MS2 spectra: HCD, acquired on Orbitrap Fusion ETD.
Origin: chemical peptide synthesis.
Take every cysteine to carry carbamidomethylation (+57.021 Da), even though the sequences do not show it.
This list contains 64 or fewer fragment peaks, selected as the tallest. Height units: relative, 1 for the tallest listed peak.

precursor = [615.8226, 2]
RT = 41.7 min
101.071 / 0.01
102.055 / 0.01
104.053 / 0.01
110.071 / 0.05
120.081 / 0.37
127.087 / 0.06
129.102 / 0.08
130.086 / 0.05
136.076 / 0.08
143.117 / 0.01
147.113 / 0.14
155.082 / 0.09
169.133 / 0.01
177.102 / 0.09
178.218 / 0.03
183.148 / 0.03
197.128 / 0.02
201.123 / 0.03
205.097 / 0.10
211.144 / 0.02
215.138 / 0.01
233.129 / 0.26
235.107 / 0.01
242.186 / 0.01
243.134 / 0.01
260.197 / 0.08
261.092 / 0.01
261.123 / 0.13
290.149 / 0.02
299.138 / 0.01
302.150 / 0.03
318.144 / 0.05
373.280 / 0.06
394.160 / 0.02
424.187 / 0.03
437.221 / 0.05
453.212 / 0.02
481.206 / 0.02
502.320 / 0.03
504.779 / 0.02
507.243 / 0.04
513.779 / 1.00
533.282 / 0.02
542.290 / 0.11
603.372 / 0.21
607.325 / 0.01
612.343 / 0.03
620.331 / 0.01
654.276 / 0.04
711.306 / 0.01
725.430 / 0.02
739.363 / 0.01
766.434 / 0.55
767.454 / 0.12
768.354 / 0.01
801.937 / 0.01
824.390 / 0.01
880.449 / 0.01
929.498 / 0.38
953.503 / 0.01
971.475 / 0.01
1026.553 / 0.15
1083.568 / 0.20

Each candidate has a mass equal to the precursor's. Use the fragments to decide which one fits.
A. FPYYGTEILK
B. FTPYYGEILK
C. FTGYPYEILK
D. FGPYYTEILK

D, sequence FGPYYTEILK.

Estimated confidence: 0.99
Peak assignments:
147.113,y1
260.197,y2
373.280,y3
502.320,y4
603.372,y5
766.434,y6
929.498,y7
1026.553,y8
513.779,y8²⁺
1083.568,y9
542.290,y9²⁺
205.097,b2
302.150,b3
129.102,y1-H2O
130.086,y1-NH3
242.186,y2-H2O
504.779,y8-H2O²⁺
533.282,y9-H2O²⁺
177.102,a2
127.087,internal-GP-CO
155.082,internal-GP
215.138,internal-EI-CO
233.129,internal-PY-CO
243.134,internal-EI
261.123,internal-PY
318.144,internal-GPY
394.160,internal-YTE
424.187,internal-PYY
481.206,internal-GPYY
507.243,internal-YTEI
654.276,internal-PYYTE
102.055,imm(E)
120.081,imm(F)
136.076,imm(Y)